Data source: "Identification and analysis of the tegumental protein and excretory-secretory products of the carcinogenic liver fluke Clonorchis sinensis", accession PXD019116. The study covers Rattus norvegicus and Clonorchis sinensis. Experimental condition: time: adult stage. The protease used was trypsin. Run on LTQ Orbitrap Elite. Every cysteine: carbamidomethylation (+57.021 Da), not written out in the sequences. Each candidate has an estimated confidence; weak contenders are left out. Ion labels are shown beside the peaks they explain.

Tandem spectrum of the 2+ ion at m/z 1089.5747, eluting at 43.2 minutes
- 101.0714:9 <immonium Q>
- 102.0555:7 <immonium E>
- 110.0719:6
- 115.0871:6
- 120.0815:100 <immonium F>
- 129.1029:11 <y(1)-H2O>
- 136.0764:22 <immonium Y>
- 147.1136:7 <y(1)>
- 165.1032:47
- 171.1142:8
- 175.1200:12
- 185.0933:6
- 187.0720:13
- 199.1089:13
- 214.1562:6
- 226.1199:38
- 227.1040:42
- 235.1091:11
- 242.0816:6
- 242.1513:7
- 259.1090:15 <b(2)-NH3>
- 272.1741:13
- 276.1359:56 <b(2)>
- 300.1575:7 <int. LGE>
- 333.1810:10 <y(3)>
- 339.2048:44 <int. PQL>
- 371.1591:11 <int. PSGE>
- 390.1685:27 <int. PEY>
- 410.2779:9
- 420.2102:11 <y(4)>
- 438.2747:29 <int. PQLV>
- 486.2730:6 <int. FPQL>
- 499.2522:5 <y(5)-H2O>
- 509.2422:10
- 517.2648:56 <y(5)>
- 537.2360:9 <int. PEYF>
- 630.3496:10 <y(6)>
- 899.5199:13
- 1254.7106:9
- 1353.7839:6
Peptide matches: {"FQLGEPEYFPQLVIPSGEK": "90%"}
Modified residues: none
Molecular formula: C103H152N22O30
Monoisotopic mass: 2177.1045 Da
Explained intensity: 62%
Cleavages seen: 6 of 18
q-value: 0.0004
Measured neutral mass: 2177.135 Da